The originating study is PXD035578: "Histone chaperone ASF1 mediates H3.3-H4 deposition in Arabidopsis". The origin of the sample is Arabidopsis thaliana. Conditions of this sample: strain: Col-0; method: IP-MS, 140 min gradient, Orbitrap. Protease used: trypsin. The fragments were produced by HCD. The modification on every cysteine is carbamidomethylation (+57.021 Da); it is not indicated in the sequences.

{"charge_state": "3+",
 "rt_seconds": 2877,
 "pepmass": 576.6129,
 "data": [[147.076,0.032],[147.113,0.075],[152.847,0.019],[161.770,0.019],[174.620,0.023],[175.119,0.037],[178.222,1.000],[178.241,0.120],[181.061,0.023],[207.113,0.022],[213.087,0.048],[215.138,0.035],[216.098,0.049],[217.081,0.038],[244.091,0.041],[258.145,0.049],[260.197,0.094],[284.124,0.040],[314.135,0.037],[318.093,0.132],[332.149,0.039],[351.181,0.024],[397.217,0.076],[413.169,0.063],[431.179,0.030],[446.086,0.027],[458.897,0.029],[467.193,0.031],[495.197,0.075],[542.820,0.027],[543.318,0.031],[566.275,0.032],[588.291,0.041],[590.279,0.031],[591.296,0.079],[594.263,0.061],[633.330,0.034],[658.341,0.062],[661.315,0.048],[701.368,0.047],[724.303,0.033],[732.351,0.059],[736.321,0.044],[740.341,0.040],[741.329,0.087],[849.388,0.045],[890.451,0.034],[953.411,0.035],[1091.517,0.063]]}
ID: NENHVFPDAIGHHIQ - 0.99
PTMs: none
Precursor error: -0.4 ppm
Share of listed intensity explained: 18%
Backbone bonds with an ion: 9 of 14
Neutral mass: 1726.817 Da
Specificity: one end was not made by the enzyme
Fragment assignments: y1 (147.076) | y3 (397.217) | y5 (591.296) | y8 (890.451) | b2 (244.091) | b4 (495.197) | b5 (594.263) | b6 (741.329) | b8 (953.411) | b6-NH3 (724.303) | a2 (216.098)